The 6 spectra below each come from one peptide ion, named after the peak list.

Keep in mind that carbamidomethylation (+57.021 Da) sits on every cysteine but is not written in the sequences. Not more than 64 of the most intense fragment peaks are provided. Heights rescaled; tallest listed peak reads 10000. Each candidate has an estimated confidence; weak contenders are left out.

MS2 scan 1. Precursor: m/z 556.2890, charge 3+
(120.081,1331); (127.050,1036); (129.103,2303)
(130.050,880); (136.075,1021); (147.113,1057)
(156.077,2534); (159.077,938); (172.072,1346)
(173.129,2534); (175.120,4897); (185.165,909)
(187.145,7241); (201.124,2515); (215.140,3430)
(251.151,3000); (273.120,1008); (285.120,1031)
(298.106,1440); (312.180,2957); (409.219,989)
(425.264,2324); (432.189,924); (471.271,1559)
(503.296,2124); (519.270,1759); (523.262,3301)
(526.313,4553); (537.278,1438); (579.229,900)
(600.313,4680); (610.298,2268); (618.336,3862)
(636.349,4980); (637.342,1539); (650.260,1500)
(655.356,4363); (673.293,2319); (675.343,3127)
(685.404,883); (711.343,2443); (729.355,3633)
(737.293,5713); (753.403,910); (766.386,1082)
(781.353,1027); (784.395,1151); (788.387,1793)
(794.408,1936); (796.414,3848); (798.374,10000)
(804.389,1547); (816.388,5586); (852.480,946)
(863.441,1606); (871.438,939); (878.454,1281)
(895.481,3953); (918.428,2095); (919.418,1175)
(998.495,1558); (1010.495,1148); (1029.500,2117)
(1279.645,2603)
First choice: HLNATVINEGDINTR (0.99)
Mods: none; Intensity explained: 22%; Bonds covered: 8 of 14
Peak labels:
* 175.12 = y1
* 251.15 = b2
* 503.30 = y4
* 519.27 = b5-H2O
* 537.28 = b5
* 600.31 = y5-H2O
* 618.34 = b6-H2O
* 636.35 = b6
* 675.34 = y6
* 804.39 = y7
* 918.43 = y8

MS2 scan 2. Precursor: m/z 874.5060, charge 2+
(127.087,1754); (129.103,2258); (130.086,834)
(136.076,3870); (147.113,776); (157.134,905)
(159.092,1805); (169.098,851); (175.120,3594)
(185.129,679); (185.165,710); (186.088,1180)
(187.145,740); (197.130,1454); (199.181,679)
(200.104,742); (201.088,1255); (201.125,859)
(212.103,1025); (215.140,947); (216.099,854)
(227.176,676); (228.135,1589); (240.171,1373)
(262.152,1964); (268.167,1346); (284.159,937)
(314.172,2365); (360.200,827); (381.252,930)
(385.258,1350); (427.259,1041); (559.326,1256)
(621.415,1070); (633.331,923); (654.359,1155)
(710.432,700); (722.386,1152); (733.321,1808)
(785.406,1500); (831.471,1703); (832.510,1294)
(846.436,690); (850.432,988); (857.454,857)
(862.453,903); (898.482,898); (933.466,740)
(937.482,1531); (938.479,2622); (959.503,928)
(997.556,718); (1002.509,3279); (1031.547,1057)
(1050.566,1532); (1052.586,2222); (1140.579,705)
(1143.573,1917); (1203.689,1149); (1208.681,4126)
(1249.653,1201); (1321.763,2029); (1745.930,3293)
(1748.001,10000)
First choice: AELLLGVNIDHIATLR (0.90)
Mods: none; Intensity explained: 18%; Bonds covered: 7 of 15
Peak labels:
* 175.12 = y1
* 201.09 = b2
* 314.17 = b3
* 427.26 = b4
* 710.43 = y6
* 1052.59 = y9
* 1208.68 = y11
* 1321.76 = y12

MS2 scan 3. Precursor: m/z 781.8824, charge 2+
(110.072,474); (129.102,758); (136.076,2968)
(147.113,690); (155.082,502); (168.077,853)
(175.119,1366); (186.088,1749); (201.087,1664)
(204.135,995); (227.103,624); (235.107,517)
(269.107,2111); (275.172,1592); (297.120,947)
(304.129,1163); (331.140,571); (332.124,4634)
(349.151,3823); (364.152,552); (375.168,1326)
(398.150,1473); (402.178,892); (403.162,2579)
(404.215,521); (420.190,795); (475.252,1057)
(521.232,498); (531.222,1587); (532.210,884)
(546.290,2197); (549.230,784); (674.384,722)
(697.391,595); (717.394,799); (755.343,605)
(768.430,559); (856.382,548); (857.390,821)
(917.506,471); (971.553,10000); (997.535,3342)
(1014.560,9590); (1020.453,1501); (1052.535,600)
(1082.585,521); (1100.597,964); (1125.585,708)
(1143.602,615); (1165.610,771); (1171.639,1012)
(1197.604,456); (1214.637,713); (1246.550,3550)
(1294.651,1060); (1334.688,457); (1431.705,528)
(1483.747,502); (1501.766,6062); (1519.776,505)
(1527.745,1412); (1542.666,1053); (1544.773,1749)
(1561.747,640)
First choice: MHELAETNYDVIK (0.90)
Mods: none; Intensity explained: 12%; Bonds covered: 5 of 12
Peak labels:
* 110.07 = immonium H
* 129.10 = y1-H2O
* 136.08 = immonium Y
* 147.11 = y1
* 269.11 = b2
* 398.15 = b3
* 1052.54 = y9
* 1165.61 = y10
* 1294.65 = y11
* 1431.71 = y12

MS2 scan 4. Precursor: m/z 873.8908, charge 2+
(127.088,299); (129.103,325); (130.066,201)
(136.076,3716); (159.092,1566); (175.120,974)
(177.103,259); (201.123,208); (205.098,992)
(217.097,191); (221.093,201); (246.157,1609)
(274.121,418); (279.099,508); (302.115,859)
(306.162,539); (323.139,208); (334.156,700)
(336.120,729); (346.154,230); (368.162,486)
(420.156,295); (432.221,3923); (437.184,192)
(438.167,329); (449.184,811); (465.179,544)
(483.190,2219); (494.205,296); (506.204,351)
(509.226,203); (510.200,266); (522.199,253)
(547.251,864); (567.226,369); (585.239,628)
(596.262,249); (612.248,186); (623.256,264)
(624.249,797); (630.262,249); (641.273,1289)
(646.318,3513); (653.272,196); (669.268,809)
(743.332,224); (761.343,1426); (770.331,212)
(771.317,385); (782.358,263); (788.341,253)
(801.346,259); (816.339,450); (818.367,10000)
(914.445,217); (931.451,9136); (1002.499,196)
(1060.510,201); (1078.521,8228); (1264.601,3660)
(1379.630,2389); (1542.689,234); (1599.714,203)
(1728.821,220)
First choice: FGYDWFLGDVDGEAR (0.99)
Mods: none; Intensity explained: 89%; Bonds covered: 13 of 14
Peak labels:
* 136.08 = immonium Y
* 159.09 = immonium W
* 175.12 = y1
* 177.10 = a2
* 205.10 = b2
* 221.09 = int(GY)
* 246.16 = y2
* 274.12 = int(DW-CO)
* 279.10 = int(YD)
* 302.12 = int(DW)
* 306.16 = int(WF-CO)
* 334.16 = int(WF)
* 336.12 = int(GYD)
* 368.16 = b3
* 432.22 = y4
* 449.18 = int(DWF)
* 465.18 = b4-H2O
* 483.19 = b4
* 522.20 = int(GYDW)
* 547.25 = y5
* 612.25 = int(YDWF)
* 641.27 = a5
* 646.32 = y6
* 669.27 = b5
* 743.33 = y7-H2O
* 761.34 = y7
* 788.34 = a6
* 801.35 = y8-NH3
* 816.34 = b6
* 818.37 = y8
* 931.45 = y9
* 1060.51 = y10-H2O
* 1078.52 = y10
* 1264.60 = y11
* 1379.63 = y12
* 1542.69 = y13
* 1599.71 = y14

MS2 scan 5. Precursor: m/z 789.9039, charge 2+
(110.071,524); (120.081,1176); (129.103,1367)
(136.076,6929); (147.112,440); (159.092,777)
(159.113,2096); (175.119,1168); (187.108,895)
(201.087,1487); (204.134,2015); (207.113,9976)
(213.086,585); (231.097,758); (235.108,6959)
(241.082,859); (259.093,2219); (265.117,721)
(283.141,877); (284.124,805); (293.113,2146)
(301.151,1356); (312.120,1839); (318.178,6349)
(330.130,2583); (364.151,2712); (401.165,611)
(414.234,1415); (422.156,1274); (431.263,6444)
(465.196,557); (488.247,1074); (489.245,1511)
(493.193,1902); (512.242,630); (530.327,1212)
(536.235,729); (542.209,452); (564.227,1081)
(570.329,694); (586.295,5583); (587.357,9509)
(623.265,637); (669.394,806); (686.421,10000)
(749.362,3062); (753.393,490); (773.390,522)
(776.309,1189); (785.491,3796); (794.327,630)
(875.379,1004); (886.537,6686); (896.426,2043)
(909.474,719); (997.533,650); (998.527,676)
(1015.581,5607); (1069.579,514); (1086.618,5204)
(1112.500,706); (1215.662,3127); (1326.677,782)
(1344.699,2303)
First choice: AYEEAETVVGVINGK (0.99)
Mods: none; Intensity explained: 81%; Bonds covered: 13 of 14
Peak labels:
* 129.10 = y1-H2O
* 136.08 = immonium Y
* 147.11 = y1
* 187.11 = y2-NH3
* 201.09 = int(EA)
* 204.13 = y2
* 207.11 = a2
* 213.09 = int(ET-H2O)
* 231.10 = int(ET)
* 235.11 = b2
* 241.08 = int(EE-H2O)
* 259.09 = int(EE)
* 265.12 = int(YE-CO)
* 293.11 = int(YE)
* 301.15 = y3-NH3
* 312.12 = int(EEA-H2O)
* 318.18 = y3
* 330.13 = int(EEA)
* 364.15 = b3
* 414.23 = y4-NH3
* 422.16 = int(YEE)
* 431.26 = y4
* 465.20 = a4
* 493.19 = b4
* 530.33 = y5
* 536.24 = a5
* 564.23 = b5
* 570.33 = y6-NH3
* 587.36 = y6
* 669.39 = y7-NH3
* 686.42 = y7
* 776.31 = b7-H2O
* 785.49 = y8
* 794.33 = b7
* 875.38 = b8-H2O
* 886.54 = y9
* 1015.58 = y10
* 1069.58 = y11-NH3
* 1086.62 = y11
* 1215.66 = y12
* 1344.70 = y13

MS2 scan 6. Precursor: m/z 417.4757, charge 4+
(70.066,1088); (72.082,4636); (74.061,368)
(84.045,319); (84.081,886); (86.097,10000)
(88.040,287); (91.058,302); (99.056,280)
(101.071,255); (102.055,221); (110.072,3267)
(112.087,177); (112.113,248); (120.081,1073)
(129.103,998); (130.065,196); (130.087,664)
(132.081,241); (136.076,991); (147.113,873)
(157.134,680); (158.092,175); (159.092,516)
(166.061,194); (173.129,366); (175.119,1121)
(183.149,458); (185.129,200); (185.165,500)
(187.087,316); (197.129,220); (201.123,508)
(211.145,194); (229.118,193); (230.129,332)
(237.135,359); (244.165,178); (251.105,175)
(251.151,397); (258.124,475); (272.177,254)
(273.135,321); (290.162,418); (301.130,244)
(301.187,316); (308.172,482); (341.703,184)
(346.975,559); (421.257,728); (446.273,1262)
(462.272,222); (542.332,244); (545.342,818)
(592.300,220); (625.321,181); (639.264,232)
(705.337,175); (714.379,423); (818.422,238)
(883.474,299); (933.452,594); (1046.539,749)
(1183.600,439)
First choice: LAWLHYGSGHVSAIR (0.99)
Mods: none; Intensity explained: 63%; Bonds covered: 8 of 14
Peak labels:
* 72.08 = immonium V
* 86.10 = immonium L/I
* 110.07 = immonium H
* 112.09 = immonium R-NH3
* 136.08 = immonium Y
* 157.13 = a2
* 158.09 = y1-NH3
* 159.09 = immonium W
* 175.12 = y1
* 185.13 = b2
* 230.13 = int(AW-CO)
* 237.14 = int(HV)
* 251.15 = int(LH)
* 258.12 = int(AW)
* 273.14 = int(HY-CO)
* 301.13 = int(HY)
* 341.70 = y6²⁺
* 446.27 = y4
* 545.34 = y5
* 592.30 = y11²⁺
* 883.47 = y9
* 1046.54 = y10
* 1183.60 = y11

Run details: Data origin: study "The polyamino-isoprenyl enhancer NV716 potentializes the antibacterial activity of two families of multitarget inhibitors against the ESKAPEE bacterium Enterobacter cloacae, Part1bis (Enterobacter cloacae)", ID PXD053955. Sample source (organism): Enterobacter cloacae. Digestion enzyme: trypsin. Measured on Q Exactive Plus. Where isotope peaks gave a fragment's charge, it was converted to its singly charged m/z.